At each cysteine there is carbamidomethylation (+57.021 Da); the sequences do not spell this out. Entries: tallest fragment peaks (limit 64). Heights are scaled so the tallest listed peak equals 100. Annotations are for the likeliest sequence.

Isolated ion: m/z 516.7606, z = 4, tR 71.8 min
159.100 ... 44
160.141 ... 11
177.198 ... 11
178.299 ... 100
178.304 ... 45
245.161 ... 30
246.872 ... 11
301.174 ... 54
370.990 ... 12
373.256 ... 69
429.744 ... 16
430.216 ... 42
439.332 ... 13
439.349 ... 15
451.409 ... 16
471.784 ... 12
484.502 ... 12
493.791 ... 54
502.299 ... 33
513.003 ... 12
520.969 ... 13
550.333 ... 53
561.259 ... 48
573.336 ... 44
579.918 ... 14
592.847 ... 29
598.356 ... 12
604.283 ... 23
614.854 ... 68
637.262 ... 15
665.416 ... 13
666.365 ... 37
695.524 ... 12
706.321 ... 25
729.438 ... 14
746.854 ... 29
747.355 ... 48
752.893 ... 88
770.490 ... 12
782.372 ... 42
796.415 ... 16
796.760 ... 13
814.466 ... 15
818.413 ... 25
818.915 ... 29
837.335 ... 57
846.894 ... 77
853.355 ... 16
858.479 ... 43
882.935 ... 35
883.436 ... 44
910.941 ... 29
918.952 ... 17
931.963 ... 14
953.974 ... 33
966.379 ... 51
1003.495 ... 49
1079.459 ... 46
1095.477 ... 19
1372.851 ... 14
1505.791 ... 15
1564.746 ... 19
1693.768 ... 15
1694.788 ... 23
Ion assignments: 706.32 = y6+; 853.36 = y7+ +M[+15.9949]; 1095.48 = y9+ +LE; 159.10 = z1+ +R; 301.17 = z3+ +AA; 430.22 = z4+ +E; 561.26 = z5+ +M; 837.34 = z7+ +M[+15.9949]E; 966.38 = z8+ +E; 1079.46 = z9+ +L; 604.28 = z10++ +K; 746.85 = z12++ +RE; 782.37 = z13++ +A; 846.89 = z14++ +E; 910.94 = z15++ +K; 245.16 = c2+ +NI; 373.26 = c3+ +K; 502.30 = c4+ +E; 573.34 = c5+ +A; 729.44 = c6+ +R; 858.48 = c7+ +E; 429.74 = c7++; 493.79 = c8++ +K; 550.33 = c9++ +L; 614.85 = c10++ +E; 752.89 = c12++ +M[+15.9949]E; 818.41 = c13++ +M; 882.94 = c14++ +E; 953.97 = c16++ +AA; 1564.75 = z13+H+; 747.36 = z12++ M+1; 818.92 = c13++ M+1; 883.44 = c14++ M+1
Peptide call: NIKEAREKLEM[+15.9949]EMEAAR
Probability: 99%
Modified residues: oxidation on M11
Monoisotopic mass: 2063.0140 Da
Explained intensity: 69%
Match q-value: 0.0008
Source protein: Non-POU domain-containing octamer-binding protein (NONO, Q15233)
Residues: 288-304
Species: Homo sapiens
Precursor neutral mass: 2063.013 Da
Order not shown by the fragments: N1-I2, M11-E12

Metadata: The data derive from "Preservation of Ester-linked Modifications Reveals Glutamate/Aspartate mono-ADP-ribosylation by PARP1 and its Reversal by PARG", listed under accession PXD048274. The origin of the sample is Homo sapiens. Recorded for this sample: strain: U2OS; material: cells; genotype: HPF1 knockout; treatment: hydrogen peroxide; dose: 2 mM; time: 10 min; extract: nuclear soluble fraction, mono-ADP-ribose peptide enrichment. Digestion was done with trypsin. The instrument in this experiment was Orbitrap Fusion Lumos; ions were fragmented by ETD.